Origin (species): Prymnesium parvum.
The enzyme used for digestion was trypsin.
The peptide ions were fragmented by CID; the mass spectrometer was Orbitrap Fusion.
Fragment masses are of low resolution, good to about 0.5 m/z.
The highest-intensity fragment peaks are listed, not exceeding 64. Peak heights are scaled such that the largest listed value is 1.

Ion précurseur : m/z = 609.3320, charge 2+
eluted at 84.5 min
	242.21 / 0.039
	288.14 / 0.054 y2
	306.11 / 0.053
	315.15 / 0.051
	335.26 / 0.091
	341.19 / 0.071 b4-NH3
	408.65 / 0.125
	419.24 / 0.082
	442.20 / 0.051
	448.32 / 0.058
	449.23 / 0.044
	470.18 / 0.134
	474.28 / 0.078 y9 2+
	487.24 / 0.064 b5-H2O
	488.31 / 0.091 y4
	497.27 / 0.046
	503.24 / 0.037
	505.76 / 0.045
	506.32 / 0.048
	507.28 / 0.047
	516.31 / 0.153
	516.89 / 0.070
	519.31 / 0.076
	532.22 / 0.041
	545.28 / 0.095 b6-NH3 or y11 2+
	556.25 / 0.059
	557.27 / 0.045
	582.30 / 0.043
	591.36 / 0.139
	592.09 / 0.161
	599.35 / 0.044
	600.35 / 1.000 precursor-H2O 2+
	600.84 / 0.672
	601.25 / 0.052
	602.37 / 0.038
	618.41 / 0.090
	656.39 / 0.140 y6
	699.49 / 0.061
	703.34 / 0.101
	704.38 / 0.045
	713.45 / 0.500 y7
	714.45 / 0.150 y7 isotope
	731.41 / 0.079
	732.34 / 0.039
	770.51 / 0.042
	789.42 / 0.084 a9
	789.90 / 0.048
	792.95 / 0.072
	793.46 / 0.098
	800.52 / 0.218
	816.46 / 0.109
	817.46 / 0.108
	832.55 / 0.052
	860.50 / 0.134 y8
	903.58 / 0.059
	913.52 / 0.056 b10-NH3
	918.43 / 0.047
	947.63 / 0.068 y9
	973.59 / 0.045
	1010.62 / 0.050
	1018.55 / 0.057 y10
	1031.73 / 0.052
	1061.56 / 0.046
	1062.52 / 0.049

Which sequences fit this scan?
QAASFGPASLLR
Confidence in the match: almost certain, 99%
Other contenders: -

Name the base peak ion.
The annotation at m/z 600.35 is precursor-H2O 2+, which stands for the whole peptide after loss of water.